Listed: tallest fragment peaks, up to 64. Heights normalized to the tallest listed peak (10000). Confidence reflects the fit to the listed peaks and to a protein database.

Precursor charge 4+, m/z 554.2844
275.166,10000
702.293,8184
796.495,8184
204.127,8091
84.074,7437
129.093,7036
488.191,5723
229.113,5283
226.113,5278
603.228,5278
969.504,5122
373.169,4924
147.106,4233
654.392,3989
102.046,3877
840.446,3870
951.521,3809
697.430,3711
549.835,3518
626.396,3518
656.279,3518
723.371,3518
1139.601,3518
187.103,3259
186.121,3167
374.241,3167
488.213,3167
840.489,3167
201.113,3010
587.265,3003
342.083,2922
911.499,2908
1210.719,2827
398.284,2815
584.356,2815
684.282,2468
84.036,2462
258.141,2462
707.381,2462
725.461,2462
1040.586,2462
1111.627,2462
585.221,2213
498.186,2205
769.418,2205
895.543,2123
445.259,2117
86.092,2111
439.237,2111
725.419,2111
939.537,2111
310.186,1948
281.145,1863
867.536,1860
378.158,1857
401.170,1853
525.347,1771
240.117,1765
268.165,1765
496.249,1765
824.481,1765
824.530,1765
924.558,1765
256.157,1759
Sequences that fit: {"DKEDDVVEADIRGVVEAVAGK": "80%", "DKEDDVVEADIRGVVEAAVGK": "10%"}
More than one peptide fits the precursor and some of the fragments.
Neutral mass: 2213.108 Da
Peak identities (best match):
mz,ion
275.17,y3+ +AGK
374.24,y4+ +V
549.84,y11++
707.38,y14++ +EAD
373.17,b3+ +DKE
488.19,b4+ +D
603.23,b5+ +D
702.29,b6+ +V
186.12,y2-H2O+
258.14,y3-NH3+
585.22,b5-H2O+
684.28,b6-H2O+

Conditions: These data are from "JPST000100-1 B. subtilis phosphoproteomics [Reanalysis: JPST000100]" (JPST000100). Species: Bacillus subtilis. Conditions of this sample: extract: phosphopeptide enrichment. The digesting enzyme was trypsin. Instrument of acquisition: TripleTOF 5600.